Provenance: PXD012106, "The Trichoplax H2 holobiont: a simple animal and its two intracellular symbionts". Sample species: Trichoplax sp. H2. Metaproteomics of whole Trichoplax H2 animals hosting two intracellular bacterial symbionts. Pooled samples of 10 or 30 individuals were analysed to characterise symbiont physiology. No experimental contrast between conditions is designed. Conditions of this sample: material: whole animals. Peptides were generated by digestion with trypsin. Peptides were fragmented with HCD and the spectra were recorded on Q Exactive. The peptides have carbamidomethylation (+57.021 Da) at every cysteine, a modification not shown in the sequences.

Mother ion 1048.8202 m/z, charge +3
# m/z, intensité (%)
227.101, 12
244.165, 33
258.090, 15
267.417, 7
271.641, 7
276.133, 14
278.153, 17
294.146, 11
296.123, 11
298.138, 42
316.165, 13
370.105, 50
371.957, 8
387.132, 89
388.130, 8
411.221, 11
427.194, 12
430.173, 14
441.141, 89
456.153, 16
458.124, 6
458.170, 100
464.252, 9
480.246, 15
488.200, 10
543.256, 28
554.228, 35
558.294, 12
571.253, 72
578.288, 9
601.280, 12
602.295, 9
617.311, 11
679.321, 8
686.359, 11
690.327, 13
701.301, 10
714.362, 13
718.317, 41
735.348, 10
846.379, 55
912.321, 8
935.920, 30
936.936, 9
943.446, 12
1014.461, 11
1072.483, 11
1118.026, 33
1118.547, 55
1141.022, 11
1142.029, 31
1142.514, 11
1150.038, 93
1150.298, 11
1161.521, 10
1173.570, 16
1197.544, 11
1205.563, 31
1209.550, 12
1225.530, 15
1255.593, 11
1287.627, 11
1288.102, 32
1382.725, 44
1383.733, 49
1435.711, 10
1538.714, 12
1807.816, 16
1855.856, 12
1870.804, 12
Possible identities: {"CPEALFQPAFLGM[+15.9949]ESAGIHETTYNSVMK": "99%"}
Precursor mass error: -0.5 ppm
Bond coverage: 16 of 27
Protein: Actin (actin, Q7YTV5)
Location: 258-285
Measured neutral mass: 3143.439 Da
Peak annotations: 458.170 [b4]; 1150.038 [y21++]; 387.132 [b3]; 571.253 [b5]; 846.379 [b7]; 298.138 [int. PEA]; 718.317 [b6]; 1205.563 [y22-NH3++]; 935.920 [y17++]; 543.256 [a5]; 278.153 [y2]; 258.090 [b2]; 430.173 [a4]; 276.133 [int. FQ]; 316.165 [int. PAF]; 690.327 [y12++]; 558.294 [int. PEALF]; 943.446 [b8]; 1870.804 [y17]; 227.101 [int. PE]; 1209.550 [y10]; 1287.627 [y23++]; 1255.593 [y23-CH4SO++]; 411.221 [int. PEAL]; 1014.461 [b9]; 1141.022 [y21-H2O++]; 1072.483 [y9]; 1161.521 [b10]; 464.252 [y4]; 578.288 [y5]